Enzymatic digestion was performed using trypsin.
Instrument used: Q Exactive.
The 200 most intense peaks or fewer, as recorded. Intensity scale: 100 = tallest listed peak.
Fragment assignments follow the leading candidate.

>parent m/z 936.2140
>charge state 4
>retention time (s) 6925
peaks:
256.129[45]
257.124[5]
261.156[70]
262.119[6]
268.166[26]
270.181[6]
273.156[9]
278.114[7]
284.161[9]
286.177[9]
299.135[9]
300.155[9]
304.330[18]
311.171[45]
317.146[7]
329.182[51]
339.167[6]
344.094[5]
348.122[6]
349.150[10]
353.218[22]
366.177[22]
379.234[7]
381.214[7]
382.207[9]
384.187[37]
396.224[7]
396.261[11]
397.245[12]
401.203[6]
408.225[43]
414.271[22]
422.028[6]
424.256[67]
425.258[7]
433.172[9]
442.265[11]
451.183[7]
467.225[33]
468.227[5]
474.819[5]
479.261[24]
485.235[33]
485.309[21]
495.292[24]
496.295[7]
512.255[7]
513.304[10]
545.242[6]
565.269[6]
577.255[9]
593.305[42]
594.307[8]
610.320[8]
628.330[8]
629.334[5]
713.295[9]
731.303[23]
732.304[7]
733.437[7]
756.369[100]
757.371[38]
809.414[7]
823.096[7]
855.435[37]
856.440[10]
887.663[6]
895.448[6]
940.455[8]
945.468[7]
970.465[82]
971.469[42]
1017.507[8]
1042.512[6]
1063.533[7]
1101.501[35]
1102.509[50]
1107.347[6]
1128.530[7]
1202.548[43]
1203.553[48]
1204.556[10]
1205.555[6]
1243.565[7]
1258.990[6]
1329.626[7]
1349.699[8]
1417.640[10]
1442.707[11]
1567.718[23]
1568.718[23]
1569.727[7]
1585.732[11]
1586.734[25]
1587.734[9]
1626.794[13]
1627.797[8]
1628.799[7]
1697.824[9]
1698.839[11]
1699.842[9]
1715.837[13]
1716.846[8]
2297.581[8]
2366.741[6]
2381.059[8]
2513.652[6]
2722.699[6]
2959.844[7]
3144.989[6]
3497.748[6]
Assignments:
internal-PAS: 256.129
internal-NAA: 257.124
y2: 261.156
internal-FN: 262.119
internal-VPA: 268.166
internal-YN: 278.114
internal-SVP: 284.161
internal-ATL: 286.177
internal-SQT-18: 299.135
internal-LAD: 300.155
b4-18: 311.171
internal-SQT: 317.146
b4: 329.182
internal-TMD: 348.122
internal-YNA: 349.150
internal-PASQ: 384.187
internal-TLAD: 401.203
y3: 408.225
a5: 414.271
b5-18: 424.256
b5-18 isotope: 425.258
b5: 442.265
internal-ADYT: 451.183
y4: 479.261
internal-PASQT: 485.235
a6: 485.309
b6-18: 495.292
b6-18 isotope: 496.295
b6: 513.304
y5: 593.305
y5 isotope: 594.307
b7-18: 610.320
b7: 628.330
b7 isotope: 629.334
y6: 756.369
y6 isotope: 757.371
y7: 855.435
y7 isotope: 856.440
b10-18: 945.468
y8: 970.465
y8 isotope: 971.469
y9: 1101.501
y10: 1202.548
y10 isotope: 1203.553
y10 2nd isotope: 1204.556
y10 3rd isotope: 1205.555
y12: 1417.640
y14-18: 1567.718
y14-18 isotope: 1568.718
y14-18 2nd isotope: 1569.727
y14: 1585.732
Call: GVATLADYTAINAAIGHMISSVPASQTMDVYNAFNK
Estimated confidence: 90%
Formula: C164H257N43O53S2; Theoretical neutral mass: 3740.8178 Da; Intensity explained: 68%; Bond coverage: 15 of 35; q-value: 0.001; Stretches of unproven order: G1-T4, Y8-V22, P23-A24, S25-Q26, N35-K36